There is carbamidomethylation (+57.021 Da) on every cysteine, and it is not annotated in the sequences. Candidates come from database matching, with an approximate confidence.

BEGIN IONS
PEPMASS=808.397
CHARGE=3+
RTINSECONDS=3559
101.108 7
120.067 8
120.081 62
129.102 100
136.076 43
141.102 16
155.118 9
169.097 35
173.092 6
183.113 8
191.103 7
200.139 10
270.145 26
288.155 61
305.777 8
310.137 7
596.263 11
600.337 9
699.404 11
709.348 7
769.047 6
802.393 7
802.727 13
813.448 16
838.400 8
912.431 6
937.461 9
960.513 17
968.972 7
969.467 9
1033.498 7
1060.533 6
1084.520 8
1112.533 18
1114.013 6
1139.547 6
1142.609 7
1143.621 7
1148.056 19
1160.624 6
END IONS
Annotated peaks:
- 1148.056: y20²⁺
- 699.404: b7
- 813.448: b8 +N
- 960.513: b9 +F
- 129.102: y1-H2O
- 1139.547: y20-NH3²⁺
- 101.108: a1
- 802.393: precursor-H2O³⁺
- 802.727: precursor-NH3³⁺
- 120.081: immonium F
Top hit: KSLADLANFTPFPDEWTVEDK
Estimated probability: 0.60

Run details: The sample was prepared from Homo sapiens. Conditions of this sample: material: HDL from plasma; clinical group: hemodialysis, non-diabetic. Digested with trypsin. MS used: Q Exactive.